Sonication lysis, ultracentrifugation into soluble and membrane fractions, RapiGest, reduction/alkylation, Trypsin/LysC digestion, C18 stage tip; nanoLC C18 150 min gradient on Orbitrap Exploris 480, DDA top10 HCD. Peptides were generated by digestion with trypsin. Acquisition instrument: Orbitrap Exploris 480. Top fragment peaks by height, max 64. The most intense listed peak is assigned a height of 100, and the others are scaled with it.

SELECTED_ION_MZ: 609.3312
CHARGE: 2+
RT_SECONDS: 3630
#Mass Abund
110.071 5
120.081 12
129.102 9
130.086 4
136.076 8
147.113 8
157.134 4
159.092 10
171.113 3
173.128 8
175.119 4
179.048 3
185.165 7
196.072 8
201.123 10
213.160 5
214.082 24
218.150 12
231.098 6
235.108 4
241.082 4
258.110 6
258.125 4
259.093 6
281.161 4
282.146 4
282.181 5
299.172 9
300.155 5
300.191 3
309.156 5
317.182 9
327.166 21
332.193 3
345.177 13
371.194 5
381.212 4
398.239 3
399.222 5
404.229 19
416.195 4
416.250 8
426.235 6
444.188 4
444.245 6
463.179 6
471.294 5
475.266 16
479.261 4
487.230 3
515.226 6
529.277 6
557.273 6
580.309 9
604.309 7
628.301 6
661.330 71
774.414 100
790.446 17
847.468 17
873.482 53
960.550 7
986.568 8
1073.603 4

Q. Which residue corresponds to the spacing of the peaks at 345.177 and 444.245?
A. A gap of 99.068 fits valine (V), residue mass 99.068.

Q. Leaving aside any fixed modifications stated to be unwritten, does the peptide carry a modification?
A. No modifications to list.

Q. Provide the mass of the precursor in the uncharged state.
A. 1216.648 Da. Working: subtract the proton mass 1.00728 from the m/z, then multiply by 2.

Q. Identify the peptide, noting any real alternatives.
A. GSSLVLGEAWAK (near certain)

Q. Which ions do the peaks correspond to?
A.
y1-H2O	129.102
y1-NH3	130.086
y1	147.113
imm W	159.092
internal LG	171.113
internal LV-CO	185.165
y2-NH3	201.123
internal LV	213.160
b3-H2O	214.082
y2	218.150
internal GEA	258.110
internal AW	258.125
internal LGE-H2O	282.146
internal SLV-H2O	282.181
internal LGE	300.155
internal SLV	300.191
a4	317.182
b4-H2O	327.166
b4	345.177
internal LGEA	371.194
internal VLGE	399.222
y3	404.229
a5	416.250
b5-H2O	426.235
internal GEAW	444.188
b5	444.245
y4	475.266
y5	604.309
y6	661.330
y7	774.414
y8	873.482
y9	986.568
y10	1073.603

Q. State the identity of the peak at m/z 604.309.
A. The m/z 604.309 peak is y5, meaning the last 5 residues (EAWAK), charge 1+.

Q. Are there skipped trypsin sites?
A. There are none.